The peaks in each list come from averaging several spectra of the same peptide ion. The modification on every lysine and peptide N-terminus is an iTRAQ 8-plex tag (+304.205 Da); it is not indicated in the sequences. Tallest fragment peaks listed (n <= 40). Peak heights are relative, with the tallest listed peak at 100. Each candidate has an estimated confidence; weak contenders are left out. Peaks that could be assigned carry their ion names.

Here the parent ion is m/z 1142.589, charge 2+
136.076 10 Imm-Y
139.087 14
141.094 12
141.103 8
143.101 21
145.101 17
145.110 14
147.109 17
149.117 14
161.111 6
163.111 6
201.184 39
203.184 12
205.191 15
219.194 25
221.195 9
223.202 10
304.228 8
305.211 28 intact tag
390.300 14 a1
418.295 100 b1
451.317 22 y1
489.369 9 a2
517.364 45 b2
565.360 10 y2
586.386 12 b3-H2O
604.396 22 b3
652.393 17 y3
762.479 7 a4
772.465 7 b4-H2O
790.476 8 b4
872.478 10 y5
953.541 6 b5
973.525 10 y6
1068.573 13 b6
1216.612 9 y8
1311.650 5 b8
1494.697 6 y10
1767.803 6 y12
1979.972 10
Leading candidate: LVSWYDNETGYSNK - 0.99
Modifications: only the fixed ones | Formula: C89[13C]14H154N24[15N]2O32 | Monoisotopic mass: 2283.1633 Da | Bonds covered: 11 of 13 | Protein: Glyceraldehyde-3-phosphate dehydrogenase A (gapA, P0A9B2) | Organism: Escherichia coli | Order not fixed by the main ion series: N7-E8, G10-Y11

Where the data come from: The sample originates from Escherichia coli. Fragmentation: HCD.